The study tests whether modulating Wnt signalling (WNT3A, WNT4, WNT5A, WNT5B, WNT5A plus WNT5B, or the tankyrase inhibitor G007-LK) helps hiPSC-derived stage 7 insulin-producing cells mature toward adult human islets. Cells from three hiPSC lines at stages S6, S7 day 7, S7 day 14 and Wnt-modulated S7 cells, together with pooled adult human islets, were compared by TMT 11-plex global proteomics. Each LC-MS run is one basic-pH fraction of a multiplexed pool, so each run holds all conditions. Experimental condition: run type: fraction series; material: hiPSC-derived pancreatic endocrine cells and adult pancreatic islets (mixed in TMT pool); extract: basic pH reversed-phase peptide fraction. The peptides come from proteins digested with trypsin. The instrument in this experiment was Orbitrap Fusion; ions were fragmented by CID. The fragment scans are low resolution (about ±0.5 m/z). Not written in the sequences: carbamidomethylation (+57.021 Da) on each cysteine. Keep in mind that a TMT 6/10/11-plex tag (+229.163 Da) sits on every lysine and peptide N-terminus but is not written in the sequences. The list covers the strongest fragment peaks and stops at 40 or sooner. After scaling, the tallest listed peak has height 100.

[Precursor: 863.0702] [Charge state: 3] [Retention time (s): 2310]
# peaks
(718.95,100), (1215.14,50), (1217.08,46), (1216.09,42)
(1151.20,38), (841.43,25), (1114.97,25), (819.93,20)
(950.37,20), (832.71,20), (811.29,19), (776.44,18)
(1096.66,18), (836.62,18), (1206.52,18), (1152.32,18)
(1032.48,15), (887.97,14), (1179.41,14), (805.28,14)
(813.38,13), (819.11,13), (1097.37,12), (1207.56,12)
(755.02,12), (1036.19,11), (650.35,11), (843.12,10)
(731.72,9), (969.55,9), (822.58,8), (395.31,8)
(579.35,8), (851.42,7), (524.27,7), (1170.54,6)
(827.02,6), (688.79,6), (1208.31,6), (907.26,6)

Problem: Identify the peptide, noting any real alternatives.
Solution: EGYAWAEDKEHCEEYGR
How sure: 99%

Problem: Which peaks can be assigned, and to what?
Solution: 395.31 (y3+), 524.27 (y4+), 579.35 (b3+), 650.35 (b4+), 688.79 (b13+++), 718.95 (y9++), 755.02 (b9++), 776.44 (y10++), 805.28 (b16+++), 813.38 (y6+), 836.62 (b5+), 887.97 (b11++), 907.26 (b6+), 950.37 (y7+), 969.55 (y13++), 1032.48 (b13++), 1097.37 (b14++), 1114.97 (y16++)